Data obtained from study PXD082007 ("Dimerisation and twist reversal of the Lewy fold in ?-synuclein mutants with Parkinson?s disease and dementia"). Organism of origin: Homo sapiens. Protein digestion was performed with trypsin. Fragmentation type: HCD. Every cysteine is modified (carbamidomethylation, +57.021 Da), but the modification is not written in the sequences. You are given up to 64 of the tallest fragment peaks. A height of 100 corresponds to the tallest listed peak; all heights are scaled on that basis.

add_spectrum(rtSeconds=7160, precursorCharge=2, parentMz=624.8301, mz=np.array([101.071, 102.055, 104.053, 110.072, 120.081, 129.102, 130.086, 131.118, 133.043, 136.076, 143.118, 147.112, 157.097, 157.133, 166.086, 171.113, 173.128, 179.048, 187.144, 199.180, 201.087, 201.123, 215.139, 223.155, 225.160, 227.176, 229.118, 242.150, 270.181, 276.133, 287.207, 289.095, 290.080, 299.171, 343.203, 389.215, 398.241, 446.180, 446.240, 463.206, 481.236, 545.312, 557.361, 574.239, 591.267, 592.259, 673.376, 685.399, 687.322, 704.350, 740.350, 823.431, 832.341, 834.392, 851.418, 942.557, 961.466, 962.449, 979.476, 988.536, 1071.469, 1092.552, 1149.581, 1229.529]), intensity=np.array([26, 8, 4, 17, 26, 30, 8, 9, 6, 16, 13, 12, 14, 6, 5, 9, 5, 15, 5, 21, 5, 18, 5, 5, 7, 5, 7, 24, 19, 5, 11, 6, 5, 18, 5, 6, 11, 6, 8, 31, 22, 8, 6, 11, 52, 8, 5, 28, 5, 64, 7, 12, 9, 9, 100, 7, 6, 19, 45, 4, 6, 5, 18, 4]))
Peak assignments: y1 179.048, y3 463.206, y4 591.267, y5 704.350, y6 851.418, y7 979.476, y8 1092.552, y9 1149.581, b2 157.097, b3 270.181, b4 398.241, b5 545.312, b8 942.557, y2-H2O 289.095, y2-NH3 290.080, y3-NH3 446.180, y4-NH3 574.239, y5-NH3 687.322, y6-NH3 834.392, y7-NH3 962.449, a2 129.102, internal GL-CO 143.118, internal GL 171.113, internal LQ 242.150, internal QF 276.133, internal GLQ 299.171, internal LQF 389.215, internal GLQF 446.240, imm Q 101.071, imm F 120.081, imm C(cam) 133.043
First choice: VGLQFLQRQC
Match confidence: confident
Theoretical neutral mass: 1247.6445 Da
Precursor error: +0.9 ppm
Cleavages seen: 9 of 9
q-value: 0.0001
Protein match: Sterol 26-hydroxylase, mitochondrial (CYP27A1, Q02318)
Precursor neutral mass: 1247.646 Da